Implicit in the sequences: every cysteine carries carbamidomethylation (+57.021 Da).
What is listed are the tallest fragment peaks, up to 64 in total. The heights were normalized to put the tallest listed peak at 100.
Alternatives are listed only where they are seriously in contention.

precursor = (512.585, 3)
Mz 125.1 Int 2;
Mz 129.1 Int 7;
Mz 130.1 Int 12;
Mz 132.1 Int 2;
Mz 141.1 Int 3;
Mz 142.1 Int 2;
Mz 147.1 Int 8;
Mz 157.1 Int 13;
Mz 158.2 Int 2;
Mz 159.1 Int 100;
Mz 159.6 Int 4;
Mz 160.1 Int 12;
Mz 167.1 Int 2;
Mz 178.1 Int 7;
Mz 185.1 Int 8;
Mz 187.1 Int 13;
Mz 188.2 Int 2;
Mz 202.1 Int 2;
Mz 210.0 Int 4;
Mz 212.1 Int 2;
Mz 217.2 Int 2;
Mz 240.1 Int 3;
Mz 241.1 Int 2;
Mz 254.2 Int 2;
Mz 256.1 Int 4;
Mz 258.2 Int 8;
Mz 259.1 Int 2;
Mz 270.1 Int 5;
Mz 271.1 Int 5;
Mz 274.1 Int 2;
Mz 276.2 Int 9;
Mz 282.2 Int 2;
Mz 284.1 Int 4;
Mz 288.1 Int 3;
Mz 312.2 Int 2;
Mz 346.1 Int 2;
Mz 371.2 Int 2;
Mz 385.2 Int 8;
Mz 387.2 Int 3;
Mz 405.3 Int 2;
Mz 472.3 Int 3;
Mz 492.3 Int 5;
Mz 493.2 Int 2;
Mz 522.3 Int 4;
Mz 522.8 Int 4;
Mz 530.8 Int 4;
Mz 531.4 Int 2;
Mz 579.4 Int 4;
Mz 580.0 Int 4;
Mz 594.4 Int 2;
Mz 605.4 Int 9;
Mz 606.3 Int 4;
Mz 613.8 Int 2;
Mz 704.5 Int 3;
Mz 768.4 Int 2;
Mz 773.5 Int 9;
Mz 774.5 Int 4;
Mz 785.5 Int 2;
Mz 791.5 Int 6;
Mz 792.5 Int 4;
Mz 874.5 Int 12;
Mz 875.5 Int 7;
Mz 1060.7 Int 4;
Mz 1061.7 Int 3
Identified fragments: {"y1": 147.1, "y2": 276.2, "y3": 405.3, "y13++": 704.5, "b2": 258.2, "b7": 785.5, "y1-H2O": 129.1, "y3-H2O": 387.2, "y5-H2O": 605.4, "b2-H2O": 240.1, "y1-NH3 or b2++": 130.1}
Candidate sequences:
#1 KEPPVYAAGSMEEK | firm, 99%
PTMs: none | Theoretical neutral mass: 1534.7337 Da | Explained intensity: 18% | Bonds covered: 6 of 13 | Precursor neutral mass: 1534.733 Da

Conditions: Cleavage enzyme: trypsin. The spectra were recorded with HCD fragmentation. Expect fragment mass errors of up to 0.5 m/z.